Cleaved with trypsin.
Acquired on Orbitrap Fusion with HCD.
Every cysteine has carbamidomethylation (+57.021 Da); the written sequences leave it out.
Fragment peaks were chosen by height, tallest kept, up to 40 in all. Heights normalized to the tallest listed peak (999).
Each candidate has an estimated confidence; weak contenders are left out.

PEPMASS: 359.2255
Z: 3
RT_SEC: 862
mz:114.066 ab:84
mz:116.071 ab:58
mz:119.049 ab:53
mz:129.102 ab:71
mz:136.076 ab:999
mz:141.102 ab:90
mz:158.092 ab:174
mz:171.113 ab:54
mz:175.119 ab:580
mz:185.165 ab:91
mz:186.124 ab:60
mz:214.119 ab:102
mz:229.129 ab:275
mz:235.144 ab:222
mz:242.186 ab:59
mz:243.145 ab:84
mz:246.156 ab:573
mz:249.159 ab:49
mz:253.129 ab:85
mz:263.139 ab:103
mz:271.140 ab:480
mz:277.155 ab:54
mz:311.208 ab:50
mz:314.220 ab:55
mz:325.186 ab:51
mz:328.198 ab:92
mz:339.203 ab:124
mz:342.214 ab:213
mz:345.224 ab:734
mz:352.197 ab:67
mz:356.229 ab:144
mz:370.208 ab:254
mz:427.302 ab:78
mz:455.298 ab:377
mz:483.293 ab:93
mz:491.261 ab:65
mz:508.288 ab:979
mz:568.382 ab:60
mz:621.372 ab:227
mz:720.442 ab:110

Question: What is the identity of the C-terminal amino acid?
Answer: It is arginine (R).

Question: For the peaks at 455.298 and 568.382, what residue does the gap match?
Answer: The step is 113.084; leucine or isoleucine (L/I) has residue mass 113.084 and matches it.

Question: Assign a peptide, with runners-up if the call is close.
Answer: IK(gg)VIYVAR
Chance of being right: 0.99
Other candidates: none close

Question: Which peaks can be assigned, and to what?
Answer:
imm. Y: 136.076
y1-NH3: 158.092
internal VA: 171.113
y1: 175.119
y2-NH3: 229.129
internal YV-CO: 235.144
y2: 246.156
internal IY-CO: 249.159
internal YV: 263.139
internal IY: 277.155
internal K(gg)V-CO: 314.220
y3-NH3: 328.198
b2-NH3: 339.203
internal K(gg)V: 342.214
y3: 345.224
b2: 356.229
a3: 427.302
b3: 455.298
y4-NH3: 491.261
y4: 508.288
b4: 568.382
y5: 621.372
y6: 720.442

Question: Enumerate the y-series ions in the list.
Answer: y1, y2, y3, y4, y5 and y6.

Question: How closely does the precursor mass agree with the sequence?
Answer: m/z (calc) = 359.2256; error = -0.3 ppm.

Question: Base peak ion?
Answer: Ion: imm. Y. m/z: 136.076. Corresponds to the immonium ion of tyrosine.

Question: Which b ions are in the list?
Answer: b2, b3 and b4.